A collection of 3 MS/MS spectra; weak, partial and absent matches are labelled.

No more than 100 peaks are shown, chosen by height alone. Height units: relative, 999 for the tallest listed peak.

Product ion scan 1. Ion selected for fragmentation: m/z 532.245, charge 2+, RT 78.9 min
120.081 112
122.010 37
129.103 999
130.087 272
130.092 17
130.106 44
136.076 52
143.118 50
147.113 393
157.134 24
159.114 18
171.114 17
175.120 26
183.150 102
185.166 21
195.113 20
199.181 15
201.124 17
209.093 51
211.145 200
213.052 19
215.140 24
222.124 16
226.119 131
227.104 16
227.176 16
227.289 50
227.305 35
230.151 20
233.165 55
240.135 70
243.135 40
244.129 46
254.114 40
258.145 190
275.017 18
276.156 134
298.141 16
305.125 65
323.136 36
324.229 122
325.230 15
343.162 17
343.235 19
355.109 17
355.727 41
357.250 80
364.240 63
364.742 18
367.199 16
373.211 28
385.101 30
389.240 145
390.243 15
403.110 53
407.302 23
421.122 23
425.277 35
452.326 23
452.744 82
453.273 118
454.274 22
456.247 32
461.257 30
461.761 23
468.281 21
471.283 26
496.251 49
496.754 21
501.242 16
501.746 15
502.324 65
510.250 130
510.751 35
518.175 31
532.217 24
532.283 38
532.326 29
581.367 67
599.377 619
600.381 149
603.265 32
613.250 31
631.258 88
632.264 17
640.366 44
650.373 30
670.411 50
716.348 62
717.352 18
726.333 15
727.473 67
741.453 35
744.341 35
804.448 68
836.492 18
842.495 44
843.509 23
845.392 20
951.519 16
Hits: no peptide assigned

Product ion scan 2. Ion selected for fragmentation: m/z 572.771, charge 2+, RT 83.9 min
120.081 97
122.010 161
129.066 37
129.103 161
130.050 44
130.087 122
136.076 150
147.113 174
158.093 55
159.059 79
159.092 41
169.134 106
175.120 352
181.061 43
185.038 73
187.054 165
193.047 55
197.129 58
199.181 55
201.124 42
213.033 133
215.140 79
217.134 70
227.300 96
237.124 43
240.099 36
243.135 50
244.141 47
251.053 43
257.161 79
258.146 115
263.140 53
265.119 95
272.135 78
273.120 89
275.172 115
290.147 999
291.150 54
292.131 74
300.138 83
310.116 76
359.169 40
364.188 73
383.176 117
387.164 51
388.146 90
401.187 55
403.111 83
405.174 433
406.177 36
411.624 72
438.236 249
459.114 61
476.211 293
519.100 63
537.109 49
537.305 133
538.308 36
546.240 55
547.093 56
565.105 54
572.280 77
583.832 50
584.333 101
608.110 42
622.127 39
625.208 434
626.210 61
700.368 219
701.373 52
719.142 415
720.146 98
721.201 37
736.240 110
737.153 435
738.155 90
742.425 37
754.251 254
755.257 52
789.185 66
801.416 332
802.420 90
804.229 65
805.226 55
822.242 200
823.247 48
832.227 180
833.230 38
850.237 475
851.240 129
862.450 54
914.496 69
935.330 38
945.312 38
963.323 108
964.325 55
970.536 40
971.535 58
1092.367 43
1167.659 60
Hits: no reliable match

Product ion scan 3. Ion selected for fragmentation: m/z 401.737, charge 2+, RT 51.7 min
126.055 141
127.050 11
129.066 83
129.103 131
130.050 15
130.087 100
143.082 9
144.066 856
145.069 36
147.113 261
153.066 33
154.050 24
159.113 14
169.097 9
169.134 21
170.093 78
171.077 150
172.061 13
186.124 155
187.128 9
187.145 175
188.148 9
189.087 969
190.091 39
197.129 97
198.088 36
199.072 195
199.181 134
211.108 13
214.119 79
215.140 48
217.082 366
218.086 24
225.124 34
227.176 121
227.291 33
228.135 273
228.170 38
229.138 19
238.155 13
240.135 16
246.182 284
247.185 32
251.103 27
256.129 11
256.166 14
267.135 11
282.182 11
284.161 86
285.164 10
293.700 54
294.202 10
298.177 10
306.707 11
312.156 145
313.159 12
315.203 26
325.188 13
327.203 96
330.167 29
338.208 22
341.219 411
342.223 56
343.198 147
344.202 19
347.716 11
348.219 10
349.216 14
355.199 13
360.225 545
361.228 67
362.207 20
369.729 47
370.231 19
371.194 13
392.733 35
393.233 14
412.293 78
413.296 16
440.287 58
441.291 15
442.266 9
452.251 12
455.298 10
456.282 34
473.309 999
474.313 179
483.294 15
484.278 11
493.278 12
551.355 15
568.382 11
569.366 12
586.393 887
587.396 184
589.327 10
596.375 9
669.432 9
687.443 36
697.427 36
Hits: {"DTLINVK": 0.95}
Monoisotopic mass: 801.4596 Da | Share of listed intensity explained: 77%
Marked peaks:
473.309,y4
189.087,a2
586.393,y5
360.225,y3
341.219,LIN internal
217.082,b2
246.182,y2
228.135,IN internal
147.113,y1
199.072,b2-H2O
587.396,y5 13C
474.313,y4 13C
187.145,TL-CO internal
186.124,NV-CO internal
343.198,y3-NH3
312.156,b3-H2O
199.181,LI-CO internal
129.103,y1-H2O
227.176,LI internal
130.087,y1-NH3
197.129,TL-H2O internal
327.203,INV internal
214.119,NV internal
361.228,y3 13C
440.287,LINV internal
342.223,LIN internal 13C
293.700,y5++
215.140,TL internal
190.091,a2 13C
228.170,y2-H2O
687.443,y6
392.733,precursor-H2O++
456.282,y4-NH3
247.185,y2 13C
330.167,b3
218.086,b2 13C
229.138,IN internal 13C
344.202,y3-NH3 13C
441.291,LINV internal 13C
393.233,precursor-H2O++ 13C
313.159,b3-H2O 13C
569.366,y5-NH3
294.202,y5++ 13C
455.298,y4-H2O
442.266,TLIN internal
188.148,TL-CO internal 13C
669.432,y6-H2O
187.128,NV-CO internal 13C

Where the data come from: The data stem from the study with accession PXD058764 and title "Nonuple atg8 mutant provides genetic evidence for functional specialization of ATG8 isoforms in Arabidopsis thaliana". Sample from Arabidopsis thaliana. Proteins were subjected to digestion with trypsin. The spectra come from Orbitrap Exploris 480, and fragmentation was by HCD.